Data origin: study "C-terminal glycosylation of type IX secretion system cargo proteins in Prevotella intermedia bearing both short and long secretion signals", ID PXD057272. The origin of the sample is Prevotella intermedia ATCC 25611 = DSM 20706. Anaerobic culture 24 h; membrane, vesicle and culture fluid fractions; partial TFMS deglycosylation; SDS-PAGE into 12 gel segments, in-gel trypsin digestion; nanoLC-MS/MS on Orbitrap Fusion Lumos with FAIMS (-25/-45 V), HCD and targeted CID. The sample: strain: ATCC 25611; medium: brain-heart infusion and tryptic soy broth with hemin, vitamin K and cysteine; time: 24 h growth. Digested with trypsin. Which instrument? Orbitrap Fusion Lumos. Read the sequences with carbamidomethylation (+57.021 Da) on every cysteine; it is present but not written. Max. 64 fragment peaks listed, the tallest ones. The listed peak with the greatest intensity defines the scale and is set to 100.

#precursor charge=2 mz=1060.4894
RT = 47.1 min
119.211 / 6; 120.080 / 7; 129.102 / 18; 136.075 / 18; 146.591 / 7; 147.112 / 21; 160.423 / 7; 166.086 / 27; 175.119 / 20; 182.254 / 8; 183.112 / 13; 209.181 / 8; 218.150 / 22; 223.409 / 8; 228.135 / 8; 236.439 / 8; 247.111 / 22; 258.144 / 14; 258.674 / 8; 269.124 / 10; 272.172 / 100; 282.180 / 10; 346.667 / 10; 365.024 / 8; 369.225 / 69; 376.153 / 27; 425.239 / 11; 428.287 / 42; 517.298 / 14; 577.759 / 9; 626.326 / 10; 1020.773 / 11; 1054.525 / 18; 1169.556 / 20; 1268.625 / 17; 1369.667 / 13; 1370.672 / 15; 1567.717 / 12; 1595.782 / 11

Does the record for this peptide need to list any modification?
Yes. Modification entry: oxidation on M2 and oxidation on M5.

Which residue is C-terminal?
Arginine (R).

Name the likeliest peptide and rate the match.
VM(+15.99)ELM(+15.99)DTVDEWIQEPPR
Confidence: very strong, 99%

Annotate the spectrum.
175.119 -> y1 +R, 272.172 -> y2 +P, 369.225 -> y3 +P, 626.326 -> y5 +QE, 1054.525 -> y8 +EWI, 1169.556 -> y9 +D, 1268.625 -> y10 +V, 1369.667 -> y11 +T, 247.111 -> b2 +VM(+15.99), 376.153 -> b3 +E, 183.112 -> b2-CH4SO, 425.239 -> b4-CH4SO, 1370.672 -> y11 M+1